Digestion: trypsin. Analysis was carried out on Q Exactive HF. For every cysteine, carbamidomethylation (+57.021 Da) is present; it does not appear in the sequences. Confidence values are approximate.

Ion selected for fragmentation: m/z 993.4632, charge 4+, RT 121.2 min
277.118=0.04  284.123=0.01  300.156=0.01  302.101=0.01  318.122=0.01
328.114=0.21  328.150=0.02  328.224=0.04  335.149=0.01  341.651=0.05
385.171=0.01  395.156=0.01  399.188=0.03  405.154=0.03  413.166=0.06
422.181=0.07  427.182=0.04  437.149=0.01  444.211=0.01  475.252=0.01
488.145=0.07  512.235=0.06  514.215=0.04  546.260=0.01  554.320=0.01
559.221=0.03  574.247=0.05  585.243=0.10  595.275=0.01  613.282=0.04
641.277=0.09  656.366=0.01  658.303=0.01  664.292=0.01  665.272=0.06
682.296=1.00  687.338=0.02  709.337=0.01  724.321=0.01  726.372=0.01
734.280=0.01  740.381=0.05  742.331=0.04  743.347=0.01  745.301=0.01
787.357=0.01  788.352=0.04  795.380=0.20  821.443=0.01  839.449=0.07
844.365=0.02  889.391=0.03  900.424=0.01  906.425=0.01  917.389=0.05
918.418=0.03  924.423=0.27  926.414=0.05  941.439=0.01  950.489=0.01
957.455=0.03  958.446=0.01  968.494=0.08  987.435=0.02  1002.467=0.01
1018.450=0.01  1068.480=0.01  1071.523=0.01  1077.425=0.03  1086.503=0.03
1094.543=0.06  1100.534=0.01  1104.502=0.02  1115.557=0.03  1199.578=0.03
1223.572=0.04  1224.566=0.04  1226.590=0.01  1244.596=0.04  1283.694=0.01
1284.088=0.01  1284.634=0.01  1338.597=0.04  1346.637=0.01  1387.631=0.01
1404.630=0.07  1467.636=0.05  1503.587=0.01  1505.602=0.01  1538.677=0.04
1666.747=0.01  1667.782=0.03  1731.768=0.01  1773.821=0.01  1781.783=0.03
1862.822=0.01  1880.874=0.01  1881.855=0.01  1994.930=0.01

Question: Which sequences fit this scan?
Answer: {"LITPEGEVEFECPDDVFIVDKAEDEGIELPYSCR": 0.99}

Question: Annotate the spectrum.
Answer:
  335.149 y2 +CR
  422.181 y3 +S
  585.243 y4 +Y
  682.296 y5 +P
  341.651 y5^2
  795.380 y6 +L
  924.423 y7 +E
  1223.572 y10 +EGI
  1338.597 y11 +D
  1467.636 y12 +E
  1538.677 y13 +A
  1781.783 y15 +DK
  1880.874 y16 +V
  1284.088 y22^2
  328.224 b3 +LIT
  554.320 b5 +PE
  740.381 b7 +GE
  839.449 b8 +V
  968.494 b9 +E
  1115.557 b10 +F
  1244.596 b11 +E
  1404.630 b12 +C
  318.122 y2-NH3
  405.154 y3-NH3
  284.123 y4-H2O^2
  664.292 y5-H2O
  665.272 y5-NH3
  821.443 b8-H2O
  950.489 b9-H2O
  1226.590 b11-H2O
  277.118 int EF
  300.156 int EGI
  328.114 int PDD
  328.150 int TPE
  385.171 int TPEG
  413.166 int PEGE
  427.182 int PDDV
  437.149 int FEC
  444.211 int DKAE
  475.252 int DVFI
  488.145 int CPDD
  512.235 int PEGEV
  574.247 int PDDVF
  641.277 int PEGEVE
  687.338 int PDDVFI
  1224.566 y10+i